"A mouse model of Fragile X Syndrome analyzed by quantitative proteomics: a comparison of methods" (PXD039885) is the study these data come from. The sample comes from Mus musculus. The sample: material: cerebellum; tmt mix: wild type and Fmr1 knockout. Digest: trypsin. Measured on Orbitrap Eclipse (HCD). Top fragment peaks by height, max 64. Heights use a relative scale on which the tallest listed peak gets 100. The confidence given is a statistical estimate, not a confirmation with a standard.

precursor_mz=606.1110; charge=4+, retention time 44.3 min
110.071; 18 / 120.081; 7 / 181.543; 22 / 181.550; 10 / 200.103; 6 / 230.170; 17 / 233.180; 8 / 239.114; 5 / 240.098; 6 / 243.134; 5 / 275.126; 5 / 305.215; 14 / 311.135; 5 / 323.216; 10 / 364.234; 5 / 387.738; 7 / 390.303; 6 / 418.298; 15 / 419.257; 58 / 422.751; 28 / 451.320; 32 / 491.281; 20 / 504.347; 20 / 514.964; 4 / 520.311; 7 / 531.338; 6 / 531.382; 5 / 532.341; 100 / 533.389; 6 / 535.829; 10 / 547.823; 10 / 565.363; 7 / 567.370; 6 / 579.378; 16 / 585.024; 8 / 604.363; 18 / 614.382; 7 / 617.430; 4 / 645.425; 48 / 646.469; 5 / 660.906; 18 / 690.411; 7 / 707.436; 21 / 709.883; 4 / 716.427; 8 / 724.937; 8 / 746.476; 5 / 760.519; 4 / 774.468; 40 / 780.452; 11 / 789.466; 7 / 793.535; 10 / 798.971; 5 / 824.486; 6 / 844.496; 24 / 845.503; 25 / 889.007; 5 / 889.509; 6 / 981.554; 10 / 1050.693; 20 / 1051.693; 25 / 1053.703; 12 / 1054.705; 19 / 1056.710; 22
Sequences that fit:
1. [TMTpro]-NLLEAQQLLLHHQQK[TMTpro] (prob. 0.99)
Elemental formula: C96[13C]14H183N27[15N]4O29
Theoretical neutral mass: 2420.4149 Da
Intensity explained: 65%
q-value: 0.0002
Taxon: Mus musculus
Order taken from the database: none
Fragment assignments:
| m/z | ion |
|---|---|
| 451.32 | y_1+ +K[TMTpro] |
| 579.38 | y_2+ +Q |
| 707.44 | y_3+ +Q |
| 844.50 | y_4+ +H |
| 422.75 | y_4++ |
| 981.55 | y_5+ +H |
| 491.28 | y_5++ |
| 547.82 | y_6++ +L |
| 604.36 | y_7++ +L |
| 660.91 | y_8++ +L |
| 724.94 | y_9++ +Q |
| 824.49 | y_11++ +AQ |
| 889.01 | y_12++ +E |
| 419.26 | b_1+ +[TMTpro]-N |
| 532.34 | b_2+ +L |
| 645.43 | b_3+ +L |
| 774.47 | b_4+ +E |
| 845.50 | b_5+ +A |
| 789.47 | b_11++ |
| 690.41 | y_3-NH3+ |
| 716.43 | y_9-NH3++ |
| 504.35 | a_2+ |
| 617.43 | a_3+ |
| 746.48 | a_4+ |
| 200.10 | int(AQ) |
| 243.13 | int(LE) |
| 275.13 | int(HH) |
| 364.23 | int(LLH) |
| 110.07 | immonium H |
| 305.22 | intact tag |
| 889.51 | y_12++ M+1 |